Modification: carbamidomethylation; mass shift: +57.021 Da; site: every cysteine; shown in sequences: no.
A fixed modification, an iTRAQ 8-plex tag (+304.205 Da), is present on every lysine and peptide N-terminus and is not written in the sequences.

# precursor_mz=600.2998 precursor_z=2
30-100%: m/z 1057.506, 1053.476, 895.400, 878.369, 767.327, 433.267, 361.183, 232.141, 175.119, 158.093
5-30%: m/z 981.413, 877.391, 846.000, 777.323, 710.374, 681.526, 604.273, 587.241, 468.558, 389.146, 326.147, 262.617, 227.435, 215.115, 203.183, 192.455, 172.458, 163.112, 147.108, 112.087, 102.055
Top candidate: QYNEEGR
Match probability: 99%
Not ruled out: none
Error: -2.9 ppm; Explained intensity: 46%; Backbone bonds with an ion: 6 of 6; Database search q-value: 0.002; Measured neutral mass: 1198.585 Da; Residues the ladder does not order: none
What each peak is:
232.141	y2
433.267	b1
175.119	y1
361.183	y3
767.327	y6
158.093	y1-NH3
112.087	R-NH3 immonium
604.273	y5
102.055	E immonium
710.374	b3
587.241	y5-NH3
215.115	y2-NH3

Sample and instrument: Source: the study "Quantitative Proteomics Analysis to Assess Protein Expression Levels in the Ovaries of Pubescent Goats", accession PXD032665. The biological source of the sample is Capra hircus. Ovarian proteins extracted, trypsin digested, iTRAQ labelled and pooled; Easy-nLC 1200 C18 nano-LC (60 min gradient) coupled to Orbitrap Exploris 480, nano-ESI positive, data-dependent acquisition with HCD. Sample conditions: strain: Anhui white goat; material: ovary; itraq mix: prepubertal and pubertal ovaries. Proteins were subjected to digestion with trypsin.